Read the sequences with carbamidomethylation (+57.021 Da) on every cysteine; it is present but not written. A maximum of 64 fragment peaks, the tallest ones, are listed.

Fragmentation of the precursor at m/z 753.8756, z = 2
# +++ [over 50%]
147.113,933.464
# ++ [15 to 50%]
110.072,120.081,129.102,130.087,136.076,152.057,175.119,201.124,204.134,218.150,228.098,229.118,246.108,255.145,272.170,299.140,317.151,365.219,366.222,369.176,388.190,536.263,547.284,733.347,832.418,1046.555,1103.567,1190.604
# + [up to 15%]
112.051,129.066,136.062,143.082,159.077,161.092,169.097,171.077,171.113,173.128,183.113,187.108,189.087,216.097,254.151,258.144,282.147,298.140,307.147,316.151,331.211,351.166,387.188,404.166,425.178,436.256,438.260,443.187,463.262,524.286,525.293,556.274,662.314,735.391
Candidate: STGASGITVADSEGVR
Assignment confidence: 99%
Calculated mass: 1505.7322 Da
Mass error: +3.0 ppm
Explained intensity: 42%
Bonds covered: 12 of 15
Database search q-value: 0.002
Taxon: Caenorhabditis elegans
Measured neutral mass: 1505.737 Da
Ion assignments: [(175.119, "y1"), (331.211, "y3"), (547.284, "y5"), (662.314, "y6"), (733.347, "y7"), (832.418, "y8"), (933.464, "y9"), (1046.555, "y10"), (1103.567, "y11"), (1190.604, "y12"), (189.087, "b2"), (246.108, "b3"), (317.151, "b4"), (171.077, "b2-H2O"), (228.098, "b3-H2O"), (299.140, "b4-H2O"), (443.187, "b6-H2O"), (556.274, "b7-H2O"), (161.092, "a2"), (216.097, "internal GAS"), (258.144, "internal SGI"), (387.188, "internal TVAD")]

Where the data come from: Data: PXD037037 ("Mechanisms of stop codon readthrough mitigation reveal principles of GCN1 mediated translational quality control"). Species listed for the study: Caenorhabditis elegans and Homo sapiens. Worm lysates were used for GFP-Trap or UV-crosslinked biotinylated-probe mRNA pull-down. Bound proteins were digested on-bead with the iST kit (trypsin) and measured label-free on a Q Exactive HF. enzyme=trypsin. Acquisition details: instrument Q Exactive HF, fragmentation HCD.